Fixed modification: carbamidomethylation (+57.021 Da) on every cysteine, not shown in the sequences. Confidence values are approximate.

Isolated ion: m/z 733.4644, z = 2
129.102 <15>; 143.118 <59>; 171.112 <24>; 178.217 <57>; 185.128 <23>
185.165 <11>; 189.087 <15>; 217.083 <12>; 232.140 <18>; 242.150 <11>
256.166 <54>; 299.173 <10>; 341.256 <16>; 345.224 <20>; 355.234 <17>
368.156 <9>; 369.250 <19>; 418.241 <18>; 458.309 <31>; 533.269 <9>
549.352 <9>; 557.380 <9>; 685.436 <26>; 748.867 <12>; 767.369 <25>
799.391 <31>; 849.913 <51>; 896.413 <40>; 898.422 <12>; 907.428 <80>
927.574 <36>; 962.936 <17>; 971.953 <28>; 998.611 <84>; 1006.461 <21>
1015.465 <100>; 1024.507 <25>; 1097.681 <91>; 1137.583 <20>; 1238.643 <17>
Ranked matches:
1. LAAIVAK[GG]QVLLGR (prob. 99%)
Modifications: a diglycine remnant of ubiquitin on K7 | Calculated mass: 1464.9140 Da | Bonds covered: 10 of 12 | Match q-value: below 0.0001 | Protein: Large ribosomal subunit protein uL13 (RPL13A, P40429) | Species: Homo sapiens | Neutral mass: 1464.914 Da
Peaks accounted for: b2 = 185.128, y2 = 232.140, b3 = 256.166, a4 = 341.256, y3 = 345.224, int(AAIV) = 355.234, b4 = 369.250, y4 = 458.309, y5 = 557.380, y6 = 685.436, y7 = 927.574, y8 = 998.611, y9 = 1097.681
Looks chimeric with: GLSEDTTEETLKESFDGSVR (3+), giving b2 = 171.112, y4 = 418.241, y5 = 533.269, y7 = 767.369, y8 = 896.413, y9 = 1024.507, y10 = 1137.583, y11 = 1238.643

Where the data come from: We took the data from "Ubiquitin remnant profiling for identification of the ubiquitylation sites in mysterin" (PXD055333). Material from Homo sapiens was analysed. Protease for the digest: trypsin. MS/MS on Orbitrap Fusion Lumos, fragmentation by HCD.